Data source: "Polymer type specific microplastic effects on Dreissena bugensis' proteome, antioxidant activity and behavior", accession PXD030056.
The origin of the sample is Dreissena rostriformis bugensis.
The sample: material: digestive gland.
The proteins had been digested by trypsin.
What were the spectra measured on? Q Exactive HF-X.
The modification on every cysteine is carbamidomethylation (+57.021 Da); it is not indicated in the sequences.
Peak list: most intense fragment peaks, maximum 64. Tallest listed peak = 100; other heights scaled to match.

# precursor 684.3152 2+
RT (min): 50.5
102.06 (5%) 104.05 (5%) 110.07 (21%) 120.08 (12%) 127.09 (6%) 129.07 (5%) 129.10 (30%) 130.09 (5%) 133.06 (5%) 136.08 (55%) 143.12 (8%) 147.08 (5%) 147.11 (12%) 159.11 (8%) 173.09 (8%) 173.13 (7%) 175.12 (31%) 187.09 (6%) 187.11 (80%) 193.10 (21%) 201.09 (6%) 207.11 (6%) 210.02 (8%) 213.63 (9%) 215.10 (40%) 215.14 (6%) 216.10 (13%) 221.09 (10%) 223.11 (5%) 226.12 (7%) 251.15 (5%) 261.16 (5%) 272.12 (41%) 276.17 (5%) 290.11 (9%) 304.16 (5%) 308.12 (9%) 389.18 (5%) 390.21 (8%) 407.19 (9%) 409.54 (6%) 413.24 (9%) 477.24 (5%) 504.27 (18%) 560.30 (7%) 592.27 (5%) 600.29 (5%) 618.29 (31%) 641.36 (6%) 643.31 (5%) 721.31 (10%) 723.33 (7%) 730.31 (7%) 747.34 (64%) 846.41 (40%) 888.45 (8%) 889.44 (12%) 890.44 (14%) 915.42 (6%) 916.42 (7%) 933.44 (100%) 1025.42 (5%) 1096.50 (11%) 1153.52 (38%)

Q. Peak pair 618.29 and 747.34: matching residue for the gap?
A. The step is 129.05; glutamate (E) has residue mass 129.04 and matches it.

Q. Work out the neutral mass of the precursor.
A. The neutral mass is 1366.616 Da, from (m/z − 1.00728) × 2.

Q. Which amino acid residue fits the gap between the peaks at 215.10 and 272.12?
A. Spacing 57.02 -> glycine (G), residue mass 57.02.

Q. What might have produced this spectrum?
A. DVGYSVENNNTR
Match probability: 0.99

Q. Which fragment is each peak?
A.
y(1) +R: 175.12
y(2) +T: 276.17
y(3) +N: 390.21
y(5) +NN: 618.29
y(6) +E: 747.34
y(7) +V: 846.41
y(8) +S: 933.44
y(9) +Y: 1096.50
y(10) +G: 1153.52
b(2) +DV: 215.10
b(3) +G: 272.12
y(5)-H2O: 600.29
y(6)-NH3: 730.31
y(8)-H2O: 915.42
y(8)-NH3: 916.42
a(2): 187.11
internal-GY-CO: 193.10
internal-NT: 216.10
internal-GY: 221.09
internal-GYS-H2O: 290.11
internal-GYS: 308.12
internal-VGYS: 407.19
imm E: 102.06
imm Y: 136.08

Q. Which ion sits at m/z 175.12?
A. What appears at m/z 175.12 is y(1), namely the last residue (R), charge 1+.

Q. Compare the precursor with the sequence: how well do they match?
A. The mass error is +3.3 ppm, as the calculated m/z is 684.3129.

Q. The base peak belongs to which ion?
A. m/z 933.44 = y(8); the last 8 residues (SVENNNTR), charge 1+.

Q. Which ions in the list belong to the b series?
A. b2 and b3.